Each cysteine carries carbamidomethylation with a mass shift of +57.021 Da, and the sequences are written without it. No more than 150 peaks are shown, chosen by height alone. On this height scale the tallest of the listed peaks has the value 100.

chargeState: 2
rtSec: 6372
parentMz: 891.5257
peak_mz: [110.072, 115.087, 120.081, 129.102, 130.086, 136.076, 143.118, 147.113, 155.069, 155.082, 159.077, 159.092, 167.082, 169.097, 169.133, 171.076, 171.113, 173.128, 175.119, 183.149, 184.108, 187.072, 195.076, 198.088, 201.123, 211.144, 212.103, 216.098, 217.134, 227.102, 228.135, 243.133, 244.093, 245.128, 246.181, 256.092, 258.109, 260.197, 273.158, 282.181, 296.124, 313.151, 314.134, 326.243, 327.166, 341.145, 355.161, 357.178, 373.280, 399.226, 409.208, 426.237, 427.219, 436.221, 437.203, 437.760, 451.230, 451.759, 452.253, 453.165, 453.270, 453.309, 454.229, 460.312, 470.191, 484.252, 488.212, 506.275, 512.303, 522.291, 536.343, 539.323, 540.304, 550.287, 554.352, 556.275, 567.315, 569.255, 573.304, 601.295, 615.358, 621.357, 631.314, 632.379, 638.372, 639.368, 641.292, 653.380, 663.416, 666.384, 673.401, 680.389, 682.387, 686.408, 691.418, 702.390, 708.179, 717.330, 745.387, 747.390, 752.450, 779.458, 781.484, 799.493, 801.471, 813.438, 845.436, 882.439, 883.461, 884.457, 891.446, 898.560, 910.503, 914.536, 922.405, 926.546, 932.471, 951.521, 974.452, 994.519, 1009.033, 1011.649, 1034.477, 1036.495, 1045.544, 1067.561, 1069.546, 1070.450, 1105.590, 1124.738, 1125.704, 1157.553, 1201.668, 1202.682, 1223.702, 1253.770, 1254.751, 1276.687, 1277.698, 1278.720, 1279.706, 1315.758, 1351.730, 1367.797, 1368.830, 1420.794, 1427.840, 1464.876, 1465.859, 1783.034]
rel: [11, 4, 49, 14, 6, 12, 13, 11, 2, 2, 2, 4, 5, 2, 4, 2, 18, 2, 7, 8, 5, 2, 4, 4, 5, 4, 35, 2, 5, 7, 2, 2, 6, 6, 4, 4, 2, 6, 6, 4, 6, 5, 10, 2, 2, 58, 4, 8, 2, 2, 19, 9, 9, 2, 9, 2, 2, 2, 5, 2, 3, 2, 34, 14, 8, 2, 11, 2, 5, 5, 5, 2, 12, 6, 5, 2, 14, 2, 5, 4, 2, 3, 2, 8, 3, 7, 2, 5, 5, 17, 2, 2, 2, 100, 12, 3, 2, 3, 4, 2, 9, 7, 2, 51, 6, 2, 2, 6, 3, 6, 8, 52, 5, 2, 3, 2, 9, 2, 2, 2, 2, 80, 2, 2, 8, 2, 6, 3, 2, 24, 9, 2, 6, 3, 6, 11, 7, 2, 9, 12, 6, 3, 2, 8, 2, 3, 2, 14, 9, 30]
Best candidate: AVFPNEILVLPESLLK [very strong]
Modifications: none; Chemical formula: C85H140N18O23; Precursor error: +1.7 ppm; Explained intensity: 60%; Measured neutral mass: 1781.037 Da; Order taken from the database: A1-V2, P4-N5, P11-E12
Annotated peaks: 120.08 (imm F) | 129.10 (y1-18) | 130.09 (y1-17) | 143.12 (a2) | 147.11 (y1) | 171.11 (b2) | 173.13 (int SL-28) | 183.15 (int LP-28) | 184.11 (int PN-28) | 201.12 (int SL) | 211.14 (int LP) | 212.10 (int PN) | 216.10 (int NE-28) | 217.13 (int FP-28) | 227.10 (int PE) | 243.13 (int EI) | 244.09 (int NE) | 245.13 (int FP) | 260.20 (y2) | 296.12 (int PES-18) | 314.13 (int PES) | 326.24 (int ILV) | 341.15 (int PNE) | 357.18 (int NEI) | 373.28 (y3) | 427.22 (int LPES) | 454.23 (int PNEI) | 460.31 (y4) | 488.21 (int FPNE) | 540.30 (int PESLL) | 554.35 (y10-17(2+)) | 567.32 (int PNEIL) | 641.29 (b6-17) | 666.38 (int PNEILV) | 686.41 (y6) | 781.48 (y7-18) | 799.49 (y7) | 898.56 (y8) | 1011.65 (y9) | 1124.74 (y10) | 1253.77 (y11) | 1464.88 (y13)

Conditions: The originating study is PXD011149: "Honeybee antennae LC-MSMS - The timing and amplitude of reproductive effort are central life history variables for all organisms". The sample analysed here came from Apis mellifera. Peptides were produced with trypsin as the protease. Acquisition was done on Q Exactive.